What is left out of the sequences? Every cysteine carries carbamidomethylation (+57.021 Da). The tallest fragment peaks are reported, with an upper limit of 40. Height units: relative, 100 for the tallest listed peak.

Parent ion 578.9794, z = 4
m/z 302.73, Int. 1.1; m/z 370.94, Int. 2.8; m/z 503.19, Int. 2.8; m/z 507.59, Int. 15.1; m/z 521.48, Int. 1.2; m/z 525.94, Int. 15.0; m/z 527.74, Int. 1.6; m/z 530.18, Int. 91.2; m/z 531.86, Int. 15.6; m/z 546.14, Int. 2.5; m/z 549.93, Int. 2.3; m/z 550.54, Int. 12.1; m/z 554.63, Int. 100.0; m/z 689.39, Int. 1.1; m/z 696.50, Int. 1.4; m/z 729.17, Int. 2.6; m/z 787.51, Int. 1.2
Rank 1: KLDHFVCAECS(+79.97)S(+79.97)DDDVKK (highly likely, 90%)
PTMs: phosphorylation on S11 and phosphorylation on S12
Molecular formula: C89H143N25O39P2S2
Theoretical neutral mass: 2311.8892 Da
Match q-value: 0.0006
Order not fixed by the main ion series: L2-V6, C7-E9, C10-K18
Ion assignments:
prec-H3PO4(4+) 554.63
b9(2+) 550.54
b6(2+) 370.94
y17(3+) 729.17

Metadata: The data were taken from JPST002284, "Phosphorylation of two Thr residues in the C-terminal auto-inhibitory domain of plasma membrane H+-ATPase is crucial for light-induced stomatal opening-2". Sampled organism(s): Arabidopsis thaliana. Digestion protease: trypsin. Acquisition instrument: LTQ Orbitrap. The fragment scans are low resolution (about ±0.5 m/z).